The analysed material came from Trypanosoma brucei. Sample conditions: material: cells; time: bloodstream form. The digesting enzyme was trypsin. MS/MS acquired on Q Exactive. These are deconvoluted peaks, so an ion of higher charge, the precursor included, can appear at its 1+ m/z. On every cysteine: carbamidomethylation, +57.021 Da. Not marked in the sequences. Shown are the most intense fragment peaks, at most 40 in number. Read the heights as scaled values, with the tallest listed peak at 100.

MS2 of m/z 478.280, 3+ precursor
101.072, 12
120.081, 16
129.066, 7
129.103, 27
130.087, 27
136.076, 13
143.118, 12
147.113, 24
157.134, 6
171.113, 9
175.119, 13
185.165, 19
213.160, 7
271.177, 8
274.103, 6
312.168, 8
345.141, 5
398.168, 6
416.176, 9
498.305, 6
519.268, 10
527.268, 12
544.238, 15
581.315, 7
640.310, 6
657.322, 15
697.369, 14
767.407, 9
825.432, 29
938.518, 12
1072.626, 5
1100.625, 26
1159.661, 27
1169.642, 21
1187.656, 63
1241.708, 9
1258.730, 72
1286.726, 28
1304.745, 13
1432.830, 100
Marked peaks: 147.113 y1 | 498.305 b4 | 1100.625 b9 | 1187.656 b10 | 1286.726 b11 | 129.103 y1-H2O | 130.087 y1-NH3 | 1169.642 b10-H2O | 1072.626 a9 | 1159.661 a10 | 1258.730 a11 | 1432.830 parent | 120.081 immonium F
Ranked matches:
- RLVEGFRLESVK [good]
Calculated mass: 1431.8198 Da
Intensity explained: 60%
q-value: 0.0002
Precursor neutral mass: 1431.818 Da
Order not fixed by the main ion series: R1-E4, G5-E9